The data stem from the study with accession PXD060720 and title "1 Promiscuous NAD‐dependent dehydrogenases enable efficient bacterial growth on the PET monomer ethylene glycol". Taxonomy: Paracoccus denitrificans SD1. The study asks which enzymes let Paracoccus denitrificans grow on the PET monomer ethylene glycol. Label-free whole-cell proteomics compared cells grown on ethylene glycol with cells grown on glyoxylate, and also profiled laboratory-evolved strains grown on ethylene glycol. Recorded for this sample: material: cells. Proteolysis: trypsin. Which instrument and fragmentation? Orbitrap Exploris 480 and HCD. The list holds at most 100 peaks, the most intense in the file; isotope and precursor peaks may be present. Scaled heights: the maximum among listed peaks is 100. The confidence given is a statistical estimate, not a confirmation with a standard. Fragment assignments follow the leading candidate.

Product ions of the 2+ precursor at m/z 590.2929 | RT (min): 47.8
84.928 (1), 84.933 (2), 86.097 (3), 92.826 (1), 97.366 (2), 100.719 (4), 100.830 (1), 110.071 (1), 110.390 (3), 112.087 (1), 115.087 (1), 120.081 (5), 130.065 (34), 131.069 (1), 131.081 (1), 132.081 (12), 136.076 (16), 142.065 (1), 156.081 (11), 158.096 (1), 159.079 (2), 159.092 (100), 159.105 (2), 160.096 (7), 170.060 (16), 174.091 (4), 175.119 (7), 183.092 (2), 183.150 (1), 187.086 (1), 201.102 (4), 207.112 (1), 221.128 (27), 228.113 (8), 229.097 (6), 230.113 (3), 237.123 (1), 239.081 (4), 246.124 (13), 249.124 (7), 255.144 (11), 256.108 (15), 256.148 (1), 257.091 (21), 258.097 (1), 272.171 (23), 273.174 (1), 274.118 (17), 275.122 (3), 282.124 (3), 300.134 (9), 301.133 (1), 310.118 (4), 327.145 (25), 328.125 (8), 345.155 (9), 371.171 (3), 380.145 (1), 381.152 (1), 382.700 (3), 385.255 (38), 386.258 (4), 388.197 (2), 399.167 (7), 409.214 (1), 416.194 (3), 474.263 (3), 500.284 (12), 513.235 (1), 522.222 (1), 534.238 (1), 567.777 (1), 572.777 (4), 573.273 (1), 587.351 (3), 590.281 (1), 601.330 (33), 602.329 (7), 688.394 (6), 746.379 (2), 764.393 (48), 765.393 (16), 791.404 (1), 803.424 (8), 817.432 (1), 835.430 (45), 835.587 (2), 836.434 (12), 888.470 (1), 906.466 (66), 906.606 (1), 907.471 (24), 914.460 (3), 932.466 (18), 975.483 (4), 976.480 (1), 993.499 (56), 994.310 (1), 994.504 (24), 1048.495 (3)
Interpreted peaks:
175.119 y1
272.171 y2
385.255 y3
500.284 y4
601.330 y5
764.393 y6
382.700 y6^2
835.430 y7
906.466 y8
993.499 y9
274.118 b2
345.155 b3
416.194 b4
255.144 y2-NH3
746.379 y6-H2O
409.214 y7-H2O^2
975.483 y9-H2O
256.108 b2-H2O
327.145 b3-H2O
246.124 a2
388.197 a4
230.113 internal SAA
380.145 internal YTD
86.097 L/I immonium
112.087 R-NH3 immonium
136.076 Y immonium
159.092 W immonium
160.096 W immonium 13C
256.148 y2-NH3 13C
273.174 y2 13C
275.122 b2 13C
386.258 y3 13C
602.329 y5 13C
765.393 y6 13C
836.434 y7 13C
907.471 y8 13C
976.480 y9-H2O 13C
994.504 y9 13C
Best match: WSAAYTDIPR, very strong
PTMs: none | Formula: C54H78N14O16 | Calculated mass: 1178.5720 Da | Precursor error: -0.7 ppm | Backbone bonds with an ion: 9 of 9 | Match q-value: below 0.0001 | Protein: Glucose-methanol-choline oxidoreductase (Pden_4710, A1BB77) | Position in protein: 213-222 | Observed mass: 1178.571 Da
Apparently also in the isolation window: TFEDTIEAVR/2 at m/z 590.80, with b2 249.124, y4 474.263, y5 587.351, y6 688.394, y7 803.424, y8 932.466